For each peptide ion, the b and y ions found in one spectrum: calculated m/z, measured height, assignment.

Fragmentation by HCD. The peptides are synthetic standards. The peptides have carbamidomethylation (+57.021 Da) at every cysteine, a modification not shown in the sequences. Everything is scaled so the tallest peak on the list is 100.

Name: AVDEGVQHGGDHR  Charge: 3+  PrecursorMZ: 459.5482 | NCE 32
171.1128	33	b2
175.1190	19	y1
312.1779	86	y2
339.6570	16	y6++
481.7312	24	y9++
484.2263	7	y4
541.2477	42	y5
546.2525	23	y10++
603.7659	100	y11++
653.3002	8	y12++
678.3066	51	y6
806.3652	32	y7

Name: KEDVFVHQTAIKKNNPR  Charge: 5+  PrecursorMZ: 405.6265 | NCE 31
136.5895	10	y2++
175.1190	22	y1
187.0895	1	b3++
258.1448	9	b2
272.1717	43	y2
290.5154	3	y7+++
314.1944	1	y8+++
314.6799	14	y5++
347.8770	1	y9+++
373.1718	34	b3
378.7274	45	y6++
386.2146	12	y3
390.5632	1	y10+++
428.2216	7	b7++
435.2694	19	y7++
436.2495	100	y11+++
469.2723	29	y12+++
470.7880	8	y8++
472.2402	26	b4
492.2509	6	b8++
500.2576	42	y4
518.2950	24	y13+++
521.3118	14	y9++
542.7747	6	b9++
585.3411	24	y10++
619.3086	7	b5
628.3525	43	y5
653.8705	19	y11++
703.4048	3	y12++
718.3770	2	b6
756.4475	13	y6
776.9390	1	y13++
855.4359	2	b7
869.5316	3	y7
940.5687	2	y8
1041.6163	2	y9
1169.6749	1	y10

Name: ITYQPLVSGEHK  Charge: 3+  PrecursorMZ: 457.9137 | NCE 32
147.1128	34	y1
207.1108	4	y3++
215.1390	30	b2
279.1375	9	y5++
284.1717	27	y2
328.6718	3	y6++
385.2138	4	y7++
433.7402	31	y8++
470.2358	19	y4
506.2609	42	b4
557.2678	98	y5
603.3137	19	b5
629.8250	6	y11++
656.3362	64	y6
716.3978	9	b6
769.4203	11	y7
866.4730	100	y8

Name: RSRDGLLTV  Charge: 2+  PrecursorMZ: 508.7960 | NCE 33
118.0863	9	y1
219.1339	48	y2
244.1404	1	b2
258.1379	100	b4++
286.6486	7	b5++
332.2180	3	y3
343.1906	13	b6++
399.7327	27	b7++
400.2415	11	b3
450.2565	28	b8++
502.3235	2	y5
515.2685	12	b4
572.2899	1	b5
685.3740	2	b6
773.4516	2	y7
798.4581	3	b7
860.4836	7	y8

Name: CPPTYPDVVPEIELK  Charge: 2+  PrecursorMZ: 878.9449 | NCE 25
147.1128	3	y1
258.0907	13	b2
260.1969	7	y2
355.1435	6	b3
389.2395	5	y3
456.1911	14	b4
502.3235	5	y4
569.8214	3	y10++
619.2545	38	b5
651.3530	6	y11++
728.4189	36	y6
750.4033	50	y13++
798.9296	43	y14++
827.4873	9	y7
831.3342	1	b7
926.5557	6	y8
930.4026	3	b8
1029.4709	15	b9
1041.5826	3	y9
1138.6354	100	y10
1255.5664	2	b11
1301.6987	15	y11
1368.6504	1	b12
1402.7465	5	y12
1497.6930	1	b13
1499.7992	32	y13

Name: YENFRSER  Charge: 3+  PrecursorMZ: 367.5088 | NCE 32
175.1190	15	y1
274.1510	2	y4++
293.1132	2	b2
347.6852	6	y5++
391.1936	10	y3
404.7067	45	y6++
469.2279	100	y7++

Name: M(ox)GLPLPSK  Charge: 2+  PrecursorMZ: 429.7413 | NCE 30
147.1128	43	y1
205.0641	32	b2
234.1448	9	y2
271.1708	11	y5++
318.1482	50	b3
331.1976	100	y3
415.2010	2	b4
444.2816	8	y4
528.2850	3	b5
541.3344	86	y5
654.4185	8	y6
711.4399	9	y7

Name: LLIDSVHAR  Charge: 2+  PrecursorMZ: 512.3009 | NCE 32
175.1190	12	y1
227.1754	48	b2
246.1561	5	y2
285.1613	4	y5++
340.2595	1	b3
342.6748	7	y6++
383.2150	12	y3
399.2169	24	y7++
455.7589	11	y8++
482.2834	6	y4
569.3154	39	y5
684.3423	82	y6
797.4265	100	y7

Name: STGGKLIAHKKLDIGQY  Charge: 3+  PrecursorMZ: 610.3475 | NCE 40
182.0812	100	y1
189.0870	37	b2
303.1299	9	b4
310.1397	5	y2
367.1612	2	y3
431.2249	16	b5
433.2481	2	b9++
497.2956	7	b10++
544.3090	28	b6
551.3062	1	y9++
561.3431	6	b11++
617.8851	6	b12++
657.3930	12	b7
675.3986	13	b13++
728.4301	9	b8
731.9407	4	b14++
760.4514	4	b15++
792.4670	5	y14++
824.4807	1	b16++
836.4512	2	y7
865.4890	8	b9
964.5462	3	y8
993.5840	4	b10
1101.6051	2	y9
1172.6422	1	y10
1349.7899	1	b13

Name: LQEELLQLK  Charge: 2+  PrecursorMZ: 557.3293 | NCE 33
147.1128	10	y1
242.1499	53	b2
260.1969	18	y2
307.7154	1	y5++
371.1925	5	b3
372.2367	2	y6++
388.2554	24	y3
500.2351	7	b4
500.7873	2	y8++
501.3395	28	y4
613.3192	11	b5
614.4236	23	y5
726.4033	6	b6
743.4662	28	y6
872.5088	100	y7
1000.5673	11	y8

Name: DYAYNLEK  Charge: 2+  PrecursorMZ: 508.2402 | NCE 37
147.1128	24	y1
276.1554	36	y2
279.0975	52	b2
350.1347	10	b3
389.2395	39	y3
503.2824	38	y4
666.3457	56	y5
737.3828	100	y6

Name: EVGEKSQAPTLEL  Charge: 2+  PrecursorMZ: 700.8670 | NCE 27
132.1019	14	y1
229.1183	40	b2
261.1445	45	y2
286.1397	4	b3
374.2286	20	y3
415.1823	6	b4
463.7325	6	b9++
475.2762	4	y4
514.2563	34	b10++
543.2773	5	b5
570.7984	23	b11++
572.3290	100	y5
586.8115	2	y11++
630.3093	5	b6
635.3197	23	b12++
636.3457	1	y12++
643.3661	20	y6
758.3679	18	b7
771.4247	1	y7
829.4050	84	b8
858.4567	2	y8
926.4578	4	b9
986.5517	9	y9
1027.5055	38	b10
1115.5942	2	y10
1140.5895	44	b11
1172.6157	30	y11
1269.6321	7	b12